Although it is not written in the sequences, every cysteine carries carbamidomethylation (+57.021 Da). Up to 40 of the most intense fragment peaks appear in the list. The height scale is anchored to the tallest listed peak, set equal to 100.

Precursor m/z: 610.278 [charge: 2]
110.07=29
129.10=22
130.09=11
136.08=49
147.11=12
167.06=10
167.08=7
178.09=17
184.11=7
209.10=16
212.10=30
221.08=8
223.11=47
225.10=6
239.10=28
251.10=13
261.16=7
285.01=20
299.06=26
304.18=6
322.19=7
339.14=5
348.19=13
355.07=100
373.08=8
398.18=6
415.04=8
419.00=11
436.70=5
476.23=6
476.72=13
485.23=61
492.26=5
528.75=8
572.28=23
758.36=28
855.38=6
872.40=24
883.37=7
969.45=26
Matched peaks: 147.11 (y1+ +K) | 261.16 (y2+ +N) | 348.19 (y3+ +S) | 572.28 (y5+ +SH) | 758.36 (y6+ +W) | 872.40 (y7+ +N) | 436.70 (y7++) | 969.45 (y8+ +P) | 485.23 (y8++) | 528.75 (y9++ +S) | 251.10 (b2+ +YS) | 129.10 (y1-H2O+) | 130.09 (y1-NH3+) | 855.38 (y7-NH3+) | 476.23 (y8-H2O++) | 476.72 (y8-NH3++) | 223.11 (a2+) | 184.11 (internal PN-CO) | 212.10 (internal PN) | 225.10 (internal SH) | 339.14 (internal HSN) | 398.18 (internal PNW) | 110.07 (Imm-H) | 136.08 (Imm-Y)
Possible identities:
- YSPNWSHSNK (99%)
Modified residues: none
Monoisotopic mass: 1218.5418 Da
Order not fixed by the main ion series: S6-H7

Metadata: The peptides come from proteins digested with trypsin. Which instrument and fragmentation? Q Exactive HF and HCD.